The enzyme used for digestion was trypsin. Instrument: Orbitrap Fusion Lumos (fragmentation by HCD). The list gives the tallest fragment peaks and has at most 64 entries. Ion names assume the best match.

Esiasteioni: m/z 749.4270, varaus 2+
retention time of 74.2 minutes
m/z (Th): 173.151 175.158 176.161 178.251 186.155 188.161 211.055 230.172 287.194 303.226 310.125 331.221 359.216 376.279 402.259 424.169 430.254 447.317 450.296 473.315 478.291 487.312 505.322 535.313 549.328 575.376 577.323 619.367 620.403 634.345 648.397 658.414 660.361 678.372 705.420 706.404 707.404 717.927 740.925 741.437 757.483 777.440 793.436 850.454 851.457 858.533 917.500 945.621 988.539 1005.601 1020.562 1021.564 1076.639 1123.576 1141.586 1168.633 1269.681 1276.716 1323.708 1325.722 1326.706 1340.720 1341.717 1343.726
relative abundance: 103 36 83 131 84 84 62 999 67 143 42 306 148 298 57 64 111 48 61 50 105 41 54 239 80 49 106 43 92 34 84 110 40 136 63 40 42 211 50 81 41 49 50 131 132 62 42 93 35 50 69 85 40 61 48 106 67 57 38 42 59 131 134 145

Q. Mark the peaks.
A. 230.172 (cleaved tag), 303.226 (a1), 331.221 (b1), 376.279 (y1), 450.296 (a2), 478.291 (b2), 487.312 (y2-H2O), 505.322 (y2), 535.313 (b3), 619.367 (y3), 620.403 (a4), 648.397 (b4), 705.420 (b5), 706.404 (y4), 793.436 (y5), 850.454 (y6), 851.457 (y6+i), 1020.562 (y8), 1021.564 (y8+i)

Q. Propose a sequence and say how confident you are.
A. [TMT6plex]-TFGIGSSNEK[TMT6plex] (secure, 99%)

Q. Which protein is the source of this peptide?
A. ABC transporter related (Dhaf_4551, B8FWQ4), residues 10 to 19.

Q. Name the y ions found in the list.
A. y1, y2, y3, y4, y5, y6 and y8.

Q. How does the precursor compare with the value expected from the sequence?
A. Referenced to the computed m/z of 749.4193, the error is +10.3 ppm.